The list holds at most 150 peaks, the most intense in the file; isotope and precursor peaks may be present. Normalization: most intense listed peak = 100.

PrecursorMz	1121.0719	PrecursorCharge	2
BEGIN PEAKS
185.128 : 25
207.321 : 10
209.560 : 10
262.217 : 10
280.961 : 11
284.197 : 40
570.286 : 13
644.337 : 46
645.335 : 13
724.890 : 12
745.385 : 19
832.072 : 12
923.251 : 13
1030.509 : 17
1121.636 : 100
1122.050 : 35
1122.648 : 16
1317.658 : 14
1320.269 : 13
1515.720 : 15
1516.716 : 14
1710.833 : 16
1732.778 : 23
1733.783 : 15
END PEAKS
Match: ALVLITDGENNAGEVTPETAAR
Match confidence: 90%
Competing matches: none found
Modified residues: none
Mass error: +0.4 ppm
Bonds covered: 5 of 21
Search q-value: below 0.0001
Source protein: VWFA domain-containing protein (CT2278, Q8KA90)
Assignments:
185.128  b2
284.197  b3
644.337  y6
645.335  y6 M+1
745.385  y7
1030.509  y10

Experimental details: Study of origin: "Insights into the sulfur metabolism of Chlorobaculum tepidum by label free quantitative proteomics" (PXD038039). Origin (species): Chlorobaculum tepidum TLS. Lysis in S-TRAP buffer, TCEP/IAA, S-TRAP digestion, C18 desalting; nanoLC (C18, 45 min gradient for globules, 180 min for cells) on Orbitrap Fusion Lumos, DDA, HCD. Recorded for this sample: material: whole cell lysate; time: 40 hours post incubation. The enzyme used for digestion was trypsin. Frag. method: HCD.